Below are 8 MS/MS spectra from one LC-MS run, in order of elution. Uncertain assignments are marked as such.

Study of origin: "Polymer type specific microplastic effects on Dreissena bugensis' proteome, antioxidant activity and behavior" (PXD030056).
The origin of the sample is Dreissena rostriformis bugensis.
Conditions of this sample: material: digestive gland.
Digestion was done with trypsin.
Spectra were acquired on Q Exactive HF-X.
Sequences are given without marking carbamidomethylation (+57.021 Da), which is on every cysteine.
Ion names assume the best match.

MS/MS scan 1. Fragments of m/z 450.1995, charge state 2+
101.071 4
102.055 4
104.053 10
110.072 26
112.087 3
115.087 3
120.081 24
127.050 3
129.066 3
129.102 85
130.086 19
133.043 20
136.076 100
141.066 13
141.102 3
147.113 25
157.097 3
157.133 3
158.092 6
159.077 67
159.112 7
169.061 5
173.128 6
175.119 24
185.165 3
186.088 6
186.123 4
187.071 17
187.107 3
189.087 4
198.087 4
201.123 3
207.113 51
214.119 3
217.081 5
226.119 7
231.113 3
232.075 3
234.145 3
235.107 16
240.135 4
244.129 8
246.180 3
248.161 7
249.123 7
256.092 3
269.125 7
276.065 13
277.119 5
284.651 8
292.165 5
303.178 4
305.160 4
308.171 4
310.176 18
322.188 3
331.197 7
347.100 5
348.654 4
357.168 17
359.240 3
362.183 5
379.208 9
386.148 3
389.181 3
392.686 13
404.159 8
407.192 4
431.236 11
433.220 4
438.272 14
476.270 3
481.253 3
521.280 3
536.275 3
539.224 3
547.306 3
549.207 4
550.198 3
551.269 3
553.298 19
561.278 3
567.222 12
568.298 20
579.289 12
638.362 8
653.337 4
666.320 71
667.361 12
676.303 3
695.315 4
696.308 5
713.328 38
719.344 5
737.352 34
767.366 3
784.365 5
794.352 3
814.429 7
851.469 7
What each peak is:
y1 +K	147.113
y2 +Y	310.176
y3 +K	438.272
y4 +D	553.298
y5 +C	713.328
y5²⁺	357.168
y6 +A	784.365
y6²⁺	392.686
b2 +DA	187.071
b3 +C	347.100
y1-H2O	129.102
y1-NH3	130.086
y2-H2O	292.165
y4-NH3	536.275
y5-H2O	695.315
y5-NH3	696.308
y5-NH3²⁺	348.654
b2-H2O	169.061
a2	159.077
internal CDK	404.159
internal DKY	407.192
internal CDKY	567.222
Imm-C(cam)	133.043
Imm-Y	136.076
ID: DACDKYK
Certainty: 0.99
Modified residues: only the fixed ones; Error: -1.1 ppm; Termini: one end was not made by the enzyme

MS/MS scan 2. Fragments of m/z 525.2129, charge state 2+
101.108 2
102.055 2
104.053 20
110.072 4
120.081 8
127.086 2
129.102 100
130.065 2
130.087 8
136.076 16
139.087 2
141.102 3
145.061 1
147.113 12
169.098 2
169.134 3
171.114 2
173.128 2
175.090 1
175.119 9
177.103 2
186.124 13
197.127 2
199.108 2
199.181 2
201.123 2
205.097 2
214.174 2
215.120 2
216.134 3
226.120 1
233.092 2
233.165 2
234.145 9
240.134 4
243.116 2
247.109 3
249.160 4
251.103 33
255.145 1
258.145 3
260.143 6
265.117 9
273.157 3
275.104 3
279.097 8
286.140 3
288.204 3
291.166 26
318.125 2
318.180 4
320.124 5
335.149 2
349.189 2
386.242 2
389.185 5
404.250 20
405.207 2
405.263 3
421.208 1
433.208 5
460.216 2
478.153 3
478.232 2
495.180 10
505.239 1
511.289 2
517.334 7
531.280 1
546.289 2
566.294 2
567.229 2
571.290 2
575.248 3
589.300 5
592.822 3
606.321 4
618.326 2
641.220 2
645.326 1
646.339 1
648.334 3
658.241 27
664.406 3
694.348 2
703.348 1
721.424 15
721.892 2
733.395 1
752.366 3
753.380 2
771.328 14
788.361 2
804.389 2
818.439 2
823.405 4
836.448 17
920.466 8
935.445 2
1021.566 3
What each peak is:
y1 +R	175.119
y2 +C	335.149
y3 +C	495.180
y4 +Y	658.241
y5 +I	771.328
b2 +DY	279.097
y2-NH3	318.125
y3-NH3	478.153
y4-NH3	641.220
a2	251.103
Imm-Y	136.076
ID: DYIYCCR
Certainty: 0.98
Modified residues: only the fixed ones; Error: +0.6 ppm; Termini: one end was not made by the enzyme

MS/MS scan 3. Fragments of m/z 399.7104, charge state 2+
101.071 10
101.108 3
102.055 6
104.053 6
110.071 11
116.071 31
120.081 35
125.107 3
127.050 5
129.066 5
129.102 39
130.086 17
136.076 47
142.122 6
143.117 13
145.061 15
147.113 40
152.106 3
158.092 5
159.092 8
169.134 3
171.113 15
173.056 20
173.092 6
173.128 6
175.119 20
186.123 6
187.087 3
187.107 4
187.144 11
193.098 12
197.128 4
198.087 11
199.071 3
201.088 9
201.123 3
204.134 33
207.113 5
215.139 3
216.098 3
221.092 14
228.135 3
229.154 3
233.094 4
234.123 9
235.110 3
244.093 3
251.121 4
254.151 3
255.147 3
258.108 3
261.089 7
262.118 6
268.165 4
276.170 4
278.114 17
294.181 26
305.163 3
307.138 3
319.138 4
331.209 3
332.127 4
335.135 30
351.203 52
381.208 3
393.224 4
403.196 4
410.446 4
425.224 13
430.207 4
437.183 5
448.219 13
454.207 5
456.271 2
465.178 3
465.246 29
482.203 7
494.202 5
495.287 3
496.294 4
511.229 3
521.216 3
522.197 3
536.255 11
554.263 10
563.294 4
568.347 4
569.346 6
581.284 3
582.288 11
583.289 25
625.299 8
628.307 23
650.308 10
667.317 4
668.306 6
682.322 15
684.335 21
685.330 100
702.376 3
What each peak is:
y1 +K	147.113
y2 +G	204.134
y3 +F	351.203
y4 +N	465.246
y5 +Y	628.307
y6 +G	685.330
b2 +LG	171.113
b4 +YN	448.219
y1-H2O	129.102
y1-NH3	130.086
y2-H2O	186.123
y2-NH3	187.107
y6-NH3	668.306
b4-H2O	430.207
a2	143.117
internal NFG	319.138
internal GYN	335.135
internal GYNF	482.203
Imm-K	101.108
Imm-F	120.081
Imm-Y	136.076
ID: LGYNFGK
Certainty: 0.99
Modified residues: none; Error: -1.2 ppm; Termini: one end was not made by the enzyme

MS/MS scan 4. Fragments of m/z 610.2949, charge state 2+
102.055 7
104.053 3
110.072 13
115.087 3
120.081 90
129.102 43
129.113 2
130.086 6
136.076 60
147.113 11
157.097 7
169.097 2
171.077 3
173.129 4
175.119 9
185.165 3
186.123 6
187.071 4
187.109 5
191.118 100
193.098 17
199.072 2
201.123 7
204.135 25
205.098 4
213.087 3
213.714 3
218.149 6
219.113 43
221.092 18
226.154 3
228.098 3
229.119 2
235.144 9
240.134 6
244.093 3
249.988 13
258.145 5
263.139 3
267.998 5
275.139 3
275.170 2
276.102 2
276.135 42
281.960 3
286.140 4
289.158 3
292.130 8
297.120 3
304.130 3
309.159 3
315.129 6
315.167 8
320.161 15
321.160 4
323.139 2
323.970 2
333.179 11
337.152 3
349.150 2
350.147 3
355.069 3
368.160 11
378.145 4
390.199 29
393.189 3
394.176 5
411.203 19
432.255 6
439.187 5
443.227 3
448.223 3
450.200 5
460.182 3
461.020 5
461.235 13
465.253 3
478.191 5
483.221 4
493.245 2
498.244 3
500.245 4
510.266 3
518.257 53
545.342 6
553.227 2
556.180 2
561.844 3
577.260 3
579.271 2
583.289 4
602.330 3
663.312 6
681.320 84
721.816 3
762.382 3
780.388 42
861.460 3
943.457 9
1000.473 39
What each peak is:
y1 +K	147.113
y2 +G	204.135
y3 +E	333.179
y4 +G	390.199
y5 +A	461.235
y6 +G	518.257
y7 +Y	681.320
y8 +V	780.388
y9 +Y	943.457
y10 +G	1000.473
b2 +AF	219.113
b3 +G	276.135
y1-H2O	129.102
y1-NH3	130.086
y2-H2O	186.123
y2-NH3	187.109
y3-H2O	315.167
y5-H2O	443.227
y6-H2O	500.245
y7-H2O	663.312
y8-H2O	762.382
a2	191.118
internal GE	187.071
internal GY-CO	193.098
internal FG	205.098
internal GY	221.092
internal YV-CO	235.144
internal GEG	244.093
internal YV	263.139
internal YGA	292.130
internal GAGE	315.129
internal GYV	320.161
internal YGAG	349.150
internal FGY	368.160
internal GYVY	483.221
Imm-E	102.055
Imm-F	120.081
Imm-Y	136.076
ID: AFGYVYGAGEGK via the M+1 peak
Certainty: 0.99
Modified residues: none

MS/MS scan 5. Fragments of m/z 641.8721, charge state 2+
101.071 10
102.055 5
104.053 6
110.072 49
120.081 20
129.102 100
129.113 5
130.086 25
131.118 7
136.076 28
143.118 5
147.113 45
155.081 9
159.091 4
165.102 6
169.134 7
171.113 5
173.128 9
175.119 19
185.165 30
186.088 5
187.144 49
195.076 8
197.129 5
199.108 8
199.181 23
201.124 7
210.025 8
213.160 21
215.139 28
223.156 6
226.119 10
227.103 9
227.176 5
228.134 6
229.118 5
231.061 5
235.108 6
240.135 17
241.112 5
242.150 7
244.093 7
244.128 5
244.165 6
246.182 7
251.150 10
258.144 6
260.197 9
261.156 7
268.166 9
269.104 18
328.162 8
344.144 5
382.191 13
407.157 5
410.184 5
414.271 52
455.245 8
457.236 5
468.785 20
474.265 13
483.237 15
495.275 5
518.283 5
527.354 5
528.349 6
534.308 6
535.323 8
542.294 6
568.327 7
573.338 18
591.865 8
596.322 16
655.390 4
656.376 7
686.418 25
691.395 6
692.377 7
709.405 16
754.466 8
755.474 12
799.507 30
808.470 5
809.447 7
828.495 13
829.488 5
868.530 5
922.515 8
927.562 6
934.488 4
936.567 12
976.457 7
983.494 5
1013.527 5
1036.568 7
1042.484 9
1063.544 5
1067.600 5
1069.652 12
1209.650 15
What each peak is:
y1 +K	147.113
y2 +V	246.182
y4 +NN	474.265
y5 +V	573.338
y6 +I	686.418
y7 +L	799.507
y8 +H	936.567
y8²⁺	468.785
y9 +M	1067.600
y9²⁺	534.308
b2 +TI	215.139
b4 +MH	483.237
b5 +L	596.322
b6 +I	709.405
b7 +V	808.470
b8 +N	922.515
b9 +N	1036.568
b10²⁺ +V	568.327
y1-H2O	129.102
y1-NH3	130.086
y4-NH3	457.236
b2-H2O	197.129
b6-H2O	691.395
a2	187.144
a4	455.245
internal VNN	328.162
internal IMH	382.191
internal IMHL	495.275
Imm-M	104.053
Imm-H	110.072
ID: TIMHLIVNNVK via the M+1 peak
Certainty: 0.99
Modified residues: none

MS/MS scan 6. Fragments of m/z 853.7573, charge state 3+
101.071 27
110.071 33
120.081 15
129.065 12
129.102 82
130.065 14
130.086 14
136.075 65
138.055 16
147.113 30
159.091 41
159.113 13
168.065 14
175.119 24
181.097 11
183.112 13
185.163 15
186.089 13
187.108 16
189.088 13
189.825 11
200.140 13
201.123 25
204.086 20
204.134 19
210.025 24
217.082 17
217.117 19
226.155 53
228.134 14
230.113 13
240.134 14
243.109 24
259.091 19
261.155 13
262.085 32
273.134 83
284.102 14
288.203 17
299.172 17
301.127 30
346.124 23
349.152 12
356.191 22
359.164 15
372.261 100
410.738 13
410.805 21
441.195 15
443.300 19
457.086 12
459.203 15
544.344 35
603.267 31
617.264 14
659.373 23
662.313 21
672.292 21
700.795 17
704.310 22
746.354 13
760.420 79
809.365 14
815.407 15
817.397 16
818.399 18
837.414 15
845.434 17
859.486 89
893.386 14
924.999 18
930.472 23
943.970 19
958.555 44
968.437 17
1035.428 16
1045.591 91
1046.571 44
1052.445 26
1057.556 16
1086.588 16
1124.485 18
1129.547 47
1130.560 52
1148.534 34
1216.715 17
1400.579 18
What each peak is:
y1 +K	147.113
y3 +PK	372.261
y4 +A	443.300
y5 +T	544.344
y6 +D	659.373
y7 +T	760.420
y8 +V	859.486
y9 +V	958.555
y10 +S	1045.591
y17²⁺	943.970
y20²⁺ +EEI	1129.547
y21³⁺ +W	815.407
b2 +NW	301.127
b5 +EEI	672.292
b6 +H	809.365
b8 +DQ	1052.445
b11 +YQG	1400.579
b11²⁺	700.795
y1-H2O	129.102
y1-NH3	130.086
b2-NH3	284.102
b8-NH3	1035.428
a2	273.134
internal SV-CO	159.113
internal LS-H2O	183.112
internal SV	187.108
internal TD-CO	189.088
internal LS	201.123
internal TD	217.082
internal PK	226.155
internal EE	259.091
internal QGL	299.172
internal YQG	349.152
Imm-Q	101.071
Imm-H	110.071
Imm-Y	136.075
Imm-W	159.091
ID: NWEEIHDQYQGLSVVTDTAPKK via the M+1 peak
Certainty: 0.99
Modified residues: none

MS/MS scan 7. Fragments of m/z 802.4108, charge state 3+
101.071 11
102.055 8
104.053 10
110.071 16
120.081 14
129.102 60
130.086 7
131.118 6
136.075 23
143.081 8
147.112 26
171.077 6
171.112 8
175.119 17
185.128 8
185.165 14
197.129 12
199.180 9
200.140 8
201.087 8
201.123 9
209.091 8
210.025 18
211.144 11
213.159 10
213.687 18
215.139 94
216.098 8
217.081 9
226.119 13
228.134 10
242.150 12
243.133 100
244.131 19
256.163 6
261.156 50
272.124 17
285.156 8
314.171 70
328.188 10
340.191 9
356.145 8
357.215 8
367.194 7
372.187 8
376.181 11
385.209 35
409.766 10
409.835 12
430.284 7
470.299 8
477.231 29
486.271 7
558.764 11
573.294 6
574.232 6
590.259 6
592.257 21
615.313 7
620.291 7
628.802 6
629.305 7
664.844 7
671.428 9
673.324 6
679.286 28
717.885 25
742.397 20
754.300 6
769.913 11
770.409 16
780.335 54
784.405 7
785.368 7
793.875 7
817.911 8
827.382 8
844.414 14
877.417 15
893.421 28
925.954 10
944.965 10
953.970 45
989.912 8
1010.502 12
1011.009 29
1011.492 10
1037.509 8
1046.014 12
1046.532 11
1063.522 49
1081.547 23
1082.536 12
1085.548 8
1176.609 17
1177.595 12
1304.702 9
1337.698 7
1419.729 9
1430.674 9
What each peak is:
y1 +K	147.112
y2 +N	261.156
y3 +D	376.181
y4 +T	477.231
y5 +D	592.257
y6 +S	679.286
y7 +T	780.335
y8 +L	893.421
y10 +GL	1063.522
y11 +L	1176.609
y12 +K	1304.702
y13 +D	1419.729
y15²⁺ +SQ	817.911
y18²⁺ +GNT	953.970
y19²⁺ +L	1010.502
y21²⁺ +AA	1081.547
b2 +LE	243.133
b3 +A	314.171
b4 +A	385.209
b8	770.409
y1-H2O	129.102
y1-NH3	130.086
y2-NH3	244.131
y18-H2O²⁺	944.965
y20-NH3²⁺	1037.509
b4-H2O	367.194
a2	215.139
a4	357.215
internal AA	143.081
internal LG	171.112
internal AL	185.128
internal EA	201.087
internal NT	216.098
internal DT	217.081
internal ALG	242.150
internal AAL	256.163
internal EAA	272.124
internal LGN	285.156
internal QDK	372.187
Imm-Q	101.071
Imm-E	102.055
y19²⁺ 13C	1011.009
ID: LEAALGNTSQDKLGLLTSDTDNK via the M+1 peak
Certainty: 0.99
Modified residues: none

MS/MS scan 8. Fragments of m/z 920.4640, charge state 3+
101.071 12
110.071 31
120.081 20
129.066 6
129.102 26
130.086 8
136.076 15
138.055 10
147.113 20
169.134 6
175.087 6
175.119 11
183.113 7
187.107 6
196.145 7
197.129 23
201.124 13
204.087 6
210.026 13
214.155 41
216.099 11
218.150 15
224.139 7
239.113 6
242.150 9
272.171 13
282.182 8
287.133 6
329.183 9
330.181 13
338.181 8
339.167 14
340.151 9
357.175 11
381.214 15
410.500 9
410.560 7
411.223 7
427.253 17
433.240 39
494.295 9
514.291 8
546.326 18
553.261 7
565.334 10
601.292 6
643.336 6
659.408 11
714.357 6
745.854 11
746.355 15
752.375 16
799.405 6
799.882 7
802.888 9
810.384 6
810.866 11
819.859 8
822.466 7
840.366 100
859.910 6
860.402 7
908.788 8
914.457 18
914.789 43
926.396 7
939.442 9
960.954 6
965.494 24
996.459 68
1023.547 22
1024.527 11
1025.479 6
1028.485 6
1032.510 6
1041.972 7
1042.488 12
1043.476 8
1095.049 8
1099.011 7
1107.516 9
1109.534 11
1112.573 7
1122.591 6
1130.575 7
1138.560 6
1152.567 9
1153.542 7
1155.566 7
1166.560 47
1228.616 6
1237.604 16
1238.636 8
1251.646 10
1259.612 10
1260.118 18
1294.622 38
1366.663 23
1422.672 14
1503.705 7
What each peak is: nothing assigned
ID: no peptide assigned